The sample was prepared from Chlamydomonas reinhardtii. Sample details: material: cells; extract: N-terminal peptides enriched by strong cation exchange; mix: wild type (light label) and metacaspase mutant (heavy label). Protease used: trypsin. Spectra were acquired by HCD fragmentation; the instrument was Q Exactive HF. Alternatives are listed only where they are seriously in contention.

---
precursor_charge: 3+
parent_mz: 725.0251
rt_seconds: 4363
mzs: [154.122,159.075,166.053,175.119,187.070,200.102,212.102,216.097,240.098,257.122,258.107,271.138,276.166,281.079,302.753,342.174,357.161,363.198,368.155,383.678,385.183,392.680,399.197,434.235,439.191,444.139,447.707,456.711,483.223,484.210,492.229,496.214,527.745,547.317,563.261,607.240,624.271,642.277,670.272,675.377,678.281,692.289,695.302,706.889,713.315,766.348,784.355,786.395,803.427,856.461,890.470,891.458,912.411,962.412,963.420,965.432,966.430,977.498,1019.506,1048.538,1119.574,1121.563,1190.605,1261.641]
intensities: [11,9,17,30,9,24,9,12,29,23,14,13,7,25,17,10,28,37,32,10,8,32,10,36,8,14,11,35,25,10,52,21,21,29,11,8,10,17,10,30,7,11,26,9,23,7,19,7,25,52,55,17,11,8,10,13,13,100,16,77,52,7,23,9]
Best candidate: EQQQQAAQAAAASSQQLASTR 0.99
Elemental formula: C86H145N31O35
Cleavages seen: 17 of 20
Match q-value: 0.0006
Protein's organism: Chlamydomonas reinhardtii
Fragment annotation:
* 977.50 = y9
* 1048.54 = y10
* 890.47 = y8
* 1119.57 = y11
* 363.20 = y3
* 434.24 = y4
* 368.16 = b3-H2O
* 175.12 = y1
* 675.38 = y6
* 547.32 = y5
* 240.10 = b2-H2O
* 695.30 = b6-H2O
* 803.43 = y7
* 200.10 = internal QA
* 713.32 = b6
* 257.12 = internal QQ
* 1190.61 = y12
* 496.21 = b4-H2O
* 784.36 = b7
* 642.28 = b5
* 258.11 = b2
* 966.43 = b9-NH3
* 965.43 = b9-H2O
* 271.14 = internal QAA
* 216.10 = internal SQ
* 912.41 = b8
* 399.20 = internal QQAA
* 624.27 = b5-H2O
* 342.17 = internal AAQA
* 1261.64 = y13
* 159.08 = internal AS
* 385.18 = internal QQQ
* 766.35 = b7-H2O
* 276.17 = y2
* 786.40 = y7-NH3